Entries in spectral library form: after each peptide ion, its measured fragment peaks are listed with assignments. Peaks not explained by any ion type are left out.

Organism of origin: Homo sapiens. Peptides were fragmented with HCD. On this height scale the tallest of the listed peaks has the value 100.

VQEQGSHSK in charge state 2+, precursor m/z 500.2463
110.0710=9.1 H immonium
129.1021=6.5 y1-H2O
130.0863=3.1 y1-NH3
147.1127=8.1 y1
200.1397=5.6 a2
211.1076=28.6 b2-NH3
216.1341=2.4 y2-H2O
225.0986=7.5 int SH
228.1341=49.8 b2
230.1144=3.0 int QE-CO
234.1447=19.8 y2
240.0983=5.8 int QE-H2O
258.1084=11.1 int QE
282.1203=3.6 int GSH
313.1568=3.3 y6-H2O++
313.6490=6.3 y6-NH3++
353.1935=6.2 y3-H2O
357.1761=9.6 b3
371.2036=20.6 y3
377.6778=4.5 y7-H2O++
441.7059=35.1 y8-H2O++
442.1985=34.5 y8-NH3++
450.7109=7.0 y8++
458.2358=11.9 y4
497.2466=4.4 y5-H2O
515.2568=35.2 y5
625.3057=9.9 y6-H2O
626.2914=19.1 y6-NH3
643.3166=18.8 y6
754.3489=43.2 y7-H2O
772.3579=100.0 y7
882.4091=6.4 y8-H2O
883.3895=27.9 y8-NH3
900.4167=12.5 y8
P(correct): 99%

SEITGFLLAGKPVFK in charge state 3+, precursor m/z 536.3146
120.0815=26.3 F immonium
129.1029=11.3 y1-H2O
130.0871=4.5 y1-NH3
147.1134=8.6 y1
159.0771=4.6 int TG
177.1028=5.3 int GF-CO
186.1242=5.2 int GK
187.1452=9.4 int IT-CO
189.0878=97.5 a2
197.1297=8.7 y3++
199.1813=4.0 int LL-CO
205.0981=8.3 int GF
215.1399=16.1 int IT
217.0829=100.0 b2
227.1763=3.9 int LL
233.1655=4.4 int FL-CO
254.1513=10.5 int ITG-H2O
261.1609=4.0 int FL
272.1618=3.6 int ITG
294.1829=19.8 y2
306.1463=41.6 int TGF
318.1826=16.9 int GFL
330.1679=4.9 b3
344.1997=4.6 int PVF
373.7343=4.7 y7++
419.2303=25.8 int ITGF
430.2757=8.9 y8++
431.2700=5.2 int GFLL
472.2939=4.0 y4-H2O
486.8168=8.5 y9++
490.3063=50.3 y4
560.3527=6.1 y10++
588.8636=20.4 y11++
618.4020=6.6 y5
639.3876=37.7 y12++
675.4218=48.1 y6
695.9299=23.3 y13++
696.4313=24.3 y13++ isotope
746.4592=77.8 y7
859.5435=62.7 y8
972.6285=21.7 y9
1176.7128=5.2 y11
1177.7244=6.8 y11 isotope
P(correct): 99%

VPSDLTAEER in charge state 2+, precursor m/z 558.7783
157.0968=5.5 int PS-CO
169.1334=7.4 a2
175.1193=5.8 y1
185.0916=7.3 int PS
197.1283=7.6 b2
300.1193=17.9 int PSD
304.1621=9.4 y2
413.2013=7.3 int PSDL
504.2419=7.1 y4
509.2464=100.0 y9++
605.2931=31.6 y5
718.3732=24.8 y6
833.3968=34.4 y7
920.4321=80.4 y8
1017.4841=22.0 y9
P(correct): 99%

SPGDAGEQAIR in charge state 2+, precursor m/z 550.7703
127.0863=8.6 int PG-CO
155.0813=14.0 int PG
157.0969=37.1 a2
158.0922=7.8 y1-NH3
159.0763=7.5 int DA-CO
175.1186=40.2 y1
185.0917=24.8 b2
187.0711=6.1 int DA
224.1023=7.0 b3-H2O
242.1133=10.4 b3
270.1080=27.0 int PGD
341.1454=5.1 int PGDA
357.1396=13.1 b4
359.2390=7.3 y3
487.2974=17.0 y4
498.2467=7.7 y10-H2O++
507.2533=45.3 y10++
616.3399=8.5 y5
673.3613=44.5 y6
744.3992=57.7 y7
859.4249=25.5 y8
916.4466=100.0 y9
P(correct): 99%